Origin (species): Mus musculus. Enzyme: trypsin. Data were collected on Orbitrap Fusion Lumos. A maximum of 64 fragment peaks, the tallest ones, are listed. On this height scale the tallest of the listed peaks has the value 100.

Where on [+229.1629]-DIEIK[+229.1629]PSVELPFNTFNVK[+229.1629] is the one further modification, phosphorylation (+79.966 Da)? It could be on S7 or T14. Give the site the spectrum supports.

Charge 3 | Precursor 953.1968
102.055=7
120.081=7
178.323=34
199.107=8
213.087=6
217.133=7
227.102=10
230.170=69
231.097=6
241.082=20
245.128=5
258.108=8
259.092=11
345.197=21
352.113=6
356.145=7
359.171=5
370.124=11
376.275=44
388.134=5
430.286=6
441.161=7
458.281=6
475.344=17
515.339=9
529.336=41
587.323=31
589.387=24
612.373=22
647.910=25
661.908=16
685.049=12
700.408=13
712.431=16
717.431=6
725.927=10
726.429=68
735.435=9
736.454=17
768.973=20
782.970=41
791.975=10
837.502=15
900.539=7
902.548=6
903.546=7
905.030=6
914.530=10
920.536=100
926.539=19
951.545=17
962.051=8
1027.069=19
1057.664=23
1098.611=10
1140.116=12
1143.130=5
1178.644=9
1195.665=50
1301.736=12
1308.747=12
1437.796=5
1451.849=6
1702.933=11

S7, not T14, is consistent with y(5) at 837.502, y(6) at 951.545 and y(8) at 1195.665. Position of the modification: S7. Written out: [+229.1629]-DIEIK[+229.1629]PS[+79.9663]VELPFNTFNVK[+229.1629].

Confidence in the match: confident
Peaks accounted for:
- imm E, 102.06
- imm F, 120.08
- int PF-CO, 217.13
- whole tag, 230.17
- int PF, 245.13
- b(1), 345.20
- int PFN, 359.17
- y(1), 376.28
- a(2), 430.29
- b(2), 458.28
- y(2), 475.34
- b(5)++, 529.34
- b(3), 587.32
- y(3), 589.39
- b(7)-H3PO4++, 612.37
- b(8)-H3PO4++, 661.91
- b(4), 700.41
- b(9)-H3PO4++, 726.43
- y(4), 736.45
- b(10)-H3PO4++, 782.97
- y(5), 837.50
- b(12)-H3PO4++, 905.03
- prec-H3PO4+++, 920.54
- y(6), 951.55
- b(13)-H3PO4++, 962.05
- b(5), 1057.66
- y(7), 1098.61
- b(16)-H3PO4++, 1143.13
- y(8)-NH3, 1178.64
- y(8), 1195.67
- y(9), 1308.75
- y(10), 1437.80
- b(9)-H3PO4, 1451.85
- y(13)-H3PO4, 1702.93